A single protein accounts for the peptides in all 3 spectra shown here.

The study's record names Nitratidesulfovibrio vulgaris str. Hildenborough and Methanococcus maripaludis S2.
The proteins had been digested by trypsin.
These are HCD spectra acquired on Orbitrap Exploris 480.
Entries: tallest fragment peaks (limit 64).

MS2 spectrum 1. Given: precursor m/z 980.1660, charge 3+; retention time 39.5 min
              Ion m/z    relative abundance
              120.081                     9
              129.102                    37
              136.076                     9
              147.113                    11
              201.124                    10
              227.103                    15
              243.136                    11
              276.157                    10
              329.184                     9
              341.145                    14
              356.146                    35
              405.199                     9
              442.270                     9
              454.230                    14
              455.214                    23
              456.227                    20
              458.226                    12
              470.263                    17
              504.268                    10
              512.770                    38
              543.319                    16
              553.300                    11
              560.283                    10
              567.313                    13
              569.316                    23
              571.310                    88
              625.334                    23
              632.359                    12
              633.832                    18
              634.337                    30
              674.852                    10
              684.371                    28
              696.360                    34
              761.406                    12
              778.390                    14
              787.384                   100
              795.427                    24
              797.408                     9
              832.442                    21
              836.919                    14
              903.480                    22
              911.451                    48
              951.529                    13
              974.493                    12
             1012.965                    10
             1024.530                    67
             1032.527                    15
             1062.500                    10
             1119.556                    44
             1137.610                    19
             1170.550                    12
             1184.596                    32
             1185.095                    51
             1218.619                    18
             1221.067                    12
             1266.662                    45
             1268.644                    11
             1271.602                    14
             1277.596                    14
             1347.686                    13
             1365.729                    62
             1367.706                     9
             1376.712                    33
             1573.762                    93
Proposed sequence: KAEEIPENIIEVPEEVSEAAEKVEEK, confident
Assignments: 129.102 y1-H2O; 147.113 y1; 227.103 int(PE); 243.136 int(EI); 276.157 y2; 329.184 b3; 341.145 int(PEN); 356.146 int(PEE); 405.199 y3; 454.230 int(IPEN); 455.214 int(EVPE); 456.227 b8++; 458.226 b4; 470.263 int(ENII); 504.268 y4; 512.770 b9++; 543.319 a5; 553.300 b5-H2O; 560.283 y10++; 567.313 int(PENII); 569.316 b10++; 571.310 b5; 632.359 y5; 633.832 b11++; 674.852 b12-NH3++; 696.360 int(PENIIE); 761.406 y6; 787.384 y14++; 797.408 b7; 832.442 y7; 836.919 y15++; 903.480 y8; 911.451 b8; 974.493 precursor-NH3+++; 1024.530 b9; 1032.527 y9; 1119.556 y10; 1137.610 b10; 1184.596 y21++; 1185.095 y21++ 13C; 1218.619 y11; 1266.662 b11; 1365.729 b12; 1573.762 y14

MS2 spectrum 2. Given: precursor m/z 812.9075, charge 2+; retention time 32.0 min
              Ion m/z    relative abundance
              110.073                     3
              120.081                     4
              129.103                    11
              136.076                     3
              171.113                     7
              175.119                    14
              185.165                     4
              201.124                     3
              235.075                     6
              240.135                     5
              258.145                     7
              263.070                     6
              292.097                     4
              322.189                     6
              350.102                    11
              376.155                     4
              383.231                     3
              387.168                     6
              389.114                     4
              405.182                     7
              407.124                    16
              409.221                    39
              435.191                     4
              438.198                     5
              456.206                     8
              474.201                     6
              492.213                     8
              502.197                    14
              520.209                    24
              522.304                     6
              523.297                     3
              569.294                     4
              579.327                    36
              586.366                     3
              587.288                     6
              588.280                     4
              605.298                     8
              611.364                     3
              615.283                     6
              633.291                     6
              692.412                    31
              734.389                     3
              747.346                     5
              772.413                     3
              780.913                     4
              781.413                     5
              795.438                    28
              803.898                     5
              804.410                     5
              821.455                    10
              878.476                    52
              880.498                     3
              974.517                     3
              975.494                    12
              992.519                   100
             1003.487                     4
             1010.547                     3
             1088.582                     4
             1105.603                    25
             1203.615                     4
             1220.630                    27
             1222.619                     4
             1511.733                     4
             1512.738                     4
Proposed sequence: IGSM(ox)DINGELGISFR, confident
Assignments: 120.081 imm(F); 171.113 b2; 175.119 y1; 201.124 int(IS); 235.075 int(SM(ox)); 240.135 b3-H2O; 258.145 b3; 263.070 int(M(ox)D); 292.097 int(GSM(ox)); 322.189 y2; 350.102 int(SM(ox)D); 376.155 int(M(ox)DI); 387.168 b4-H2O; 405.182 b4; 407.124 int(GSM(ox)D); 409.221 y3; 492.213 a5; 502.197 b5-H2O; 520.209 b5; 522.304 y4; 569.294 b6-CH4SO; 579.327 y5; 605.298 a6; 615.283 b6-H2O; 633.291 b6; 692.412 y6; 803.898 precursor-H2O++; 821.455 y7; 878.476 y8; 974.517 y9-H2O; 975.494 y9-NH3; 992.519 y9; 1088.582 y10-NH3; 1105.603 y10; 1203.615 y11-NH3; 1220.630 y11; 1511.733 y14; 1512.738 y14 13C

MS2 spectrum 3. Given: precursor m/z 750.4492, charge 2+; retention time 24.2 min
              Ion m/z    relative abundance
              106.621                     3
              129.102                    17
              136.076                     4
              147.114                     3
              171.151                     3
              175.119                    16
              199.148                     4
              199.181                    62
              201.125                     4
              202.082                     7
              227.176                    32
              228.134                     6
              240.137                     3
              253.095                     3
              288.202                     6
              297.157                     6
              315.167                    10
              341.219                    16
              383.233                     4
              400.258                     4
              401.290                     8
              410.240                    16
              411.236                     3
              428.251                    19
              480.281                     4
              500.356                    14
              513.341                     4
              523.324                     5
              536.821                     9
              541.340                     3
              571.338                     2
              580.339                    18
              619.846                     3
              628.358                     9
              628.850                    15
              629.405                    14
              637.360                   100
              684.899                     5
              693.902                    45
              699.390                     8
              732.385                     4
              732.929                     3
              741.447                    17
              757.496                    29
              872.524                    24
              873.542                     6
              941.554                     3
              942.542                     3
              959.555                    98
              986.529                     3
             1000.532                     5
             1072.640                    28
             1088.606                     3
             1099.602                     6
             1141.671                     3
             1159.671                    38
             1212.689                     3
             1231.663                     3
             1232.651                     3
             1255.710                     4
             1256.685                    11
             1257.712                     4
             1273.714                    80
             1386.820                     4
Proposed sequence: IINSLSDKEVILR, confident
Assignments: 175.119 y1; 199.181 a2; 201.125 int(SL); 202.082 int(NS); 227.176 b2; 228.134 int(IN); 288.202 y2; 297.157 int(INS-H2O); 315.167 int(INS); 341.219 b3; 400.258 a4; 401.290 y3; 410.240 b4-H2O; 428.251 b4; 480.281 y8++; 500.356 y4; 513.341 a5; 523.324 b5-H2O; 536.821 y9++; 541.340 b5; 571.338 y10-H2O++; 580.339 y10++; 628.850 y11-NH3++; 629.405 y5; 637.360 y11++; 684.899 y12-H2O++; 693.902 y12++; 741.447 precursor-H2O++; 757.496 y6; 872.524 y7; 959.555 y8; 1000.532 b9; 1072.640 y9; 1099.602 b10; 1159.671 y10; 1212.689 b11; 1255.710 y11-H2O; 1256.685 y11-NH3; 1273.714 y11

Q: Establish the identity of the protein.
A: Uncharacterized protein (MMP0373, Q6M098, Methanococcus maripaludis).

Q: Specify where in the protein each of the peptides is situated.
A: IINSLSDKEVILR (7-19), IGSMDINGELGISFR (33-47), KAEEIPENIIEVPEEVSEAAEKVEEK (54-79).

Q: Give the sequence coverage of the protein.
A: 54 of 82 residues, which is 66%.